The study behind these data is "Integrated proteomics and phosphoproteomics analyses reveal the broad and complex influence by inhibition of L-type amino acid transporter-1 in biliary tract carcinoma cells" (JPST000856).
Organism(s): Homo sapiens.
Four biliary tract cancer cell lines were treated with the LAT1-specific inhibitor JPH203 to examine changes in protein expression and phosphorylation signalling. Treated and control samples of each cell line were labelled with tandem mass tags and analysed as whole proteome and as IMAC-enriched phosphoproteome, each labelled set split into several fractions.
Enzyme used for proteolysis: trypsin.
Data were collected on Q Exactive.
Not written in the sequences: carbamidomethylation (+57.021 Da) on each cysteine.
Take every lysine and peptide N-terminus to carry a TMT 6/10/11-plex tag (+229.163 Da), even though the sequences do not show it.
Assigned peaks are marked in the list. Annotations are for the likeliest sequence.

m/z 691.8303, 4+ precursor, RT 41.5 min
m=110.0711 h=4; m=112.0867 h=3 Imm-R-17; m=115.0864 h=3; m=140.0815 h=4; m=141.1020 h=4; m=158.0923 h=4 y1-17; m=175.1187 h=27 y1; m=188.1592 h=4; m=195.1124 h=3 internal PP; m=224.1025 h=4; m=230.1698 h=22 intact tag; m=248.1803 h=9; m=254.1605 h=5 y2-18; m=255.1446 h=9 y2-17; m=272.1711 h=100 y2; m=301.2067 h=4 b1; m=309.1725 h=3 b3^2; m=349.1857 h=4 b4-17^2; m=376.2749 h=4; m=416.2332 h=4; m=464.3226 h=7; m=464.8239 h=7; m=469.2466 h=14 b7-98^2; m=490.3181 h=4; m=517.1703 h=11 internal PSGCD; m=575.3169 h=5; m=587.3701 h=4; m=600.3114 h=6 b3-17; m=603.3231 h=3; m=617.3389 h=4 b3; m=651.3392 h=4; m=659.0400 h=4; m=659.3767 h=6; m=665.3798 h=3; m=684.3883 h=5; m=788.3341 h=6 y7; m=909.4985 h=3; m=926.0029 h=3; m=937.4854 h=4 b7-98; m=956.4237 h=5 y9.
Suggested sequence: ACRPPGS[+79.9663]PGRAPPPTPAPSGCDPR
Match confidence: high, 85%
Monoisotopic mass: 2763.2937 Da | Precursor mass error: -0.6 ppm | Intensity explained: 70% | Backbone bonds with an ion: 6 of 23 | Protein: Protein phosphatase 1 regulatory subunit 3D (PPP1R3D, O95685) | Position in protein: 40-63 | Protein's organism: Homo sapiens